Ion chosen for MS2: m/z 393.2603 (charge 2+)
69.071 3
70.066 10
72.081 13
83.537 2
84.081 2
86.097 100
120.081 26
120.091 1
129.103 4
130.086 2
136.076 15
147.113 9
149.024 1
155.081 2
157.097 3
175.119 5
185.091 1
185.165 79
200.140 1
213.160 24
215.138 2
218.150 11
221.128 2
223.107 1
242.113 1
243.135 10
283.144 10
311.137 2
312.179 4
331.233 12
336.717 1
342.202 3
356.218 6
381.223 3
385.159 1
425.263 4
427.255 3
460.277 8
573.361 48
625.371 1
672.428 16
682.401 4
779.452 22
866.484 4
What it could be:
#1 IVLELAK (confidence 99%)
Calculated mass: 784.5058 Da
Mass error: +0.3 ppm
Bonds covered: 6 of 6
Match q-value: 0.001
Precursor neutral mass: 784.506 Da
Order taken from the database: none
Identified fragments: 72.08 = imm V | 84.08 = imm K-NH3 | 86.10 = imm L/I | 129.10 = y(1)-H2O | 130.09 = y(1)-NH3 | 147.11 = y(1) | 185.17 = a(2) | 200.14 = y(2)-H2O | 213.16 = b(2) | 215.14 = int LE-CO | 218.15 = y(2) | 243.14 = int LE | 331.23 = y(3) | 336.72 = y(6)++ | 342.20 = int VLE | 356.22 = int LEL | 427.26 = int LELA | 460.28 = y(4) | 573.36 = y(5) | 672.43 = y(6)

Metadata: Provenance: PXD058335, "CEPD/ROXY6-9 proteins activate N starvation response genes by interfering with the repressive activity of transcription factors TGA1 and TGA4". The biological source of the sample is Arabidopsis thaliana. Proximity labeling (TurboID) was used to identify proteins near the glutaredoxin-like protein ROXY9/CEPD in Arabidopsis roots, to understand how CEPDs activate nitrogen starvation response genes through TGA1/TGA4 transcription factors. Roots from UBQ10:HA2-TurboID-ROXY9 lines (cepd quadruple mutant background) and a UBQ10:HA2-TurboID control line, grown under full-nutrition or full-to-low nitrogen transfer regimes, were biotin-labeled in 4 independent experiments. Sample details: strain: Col-0; material: root; treatment: biotin 150 µM, 1 h; extract: streptavidin pull-down of biotinylated proteins. Protease for the digest: trypsin. Which instrument? Q Exactive HF. The software merged each recognised isotope cluster into one peak at charge 1.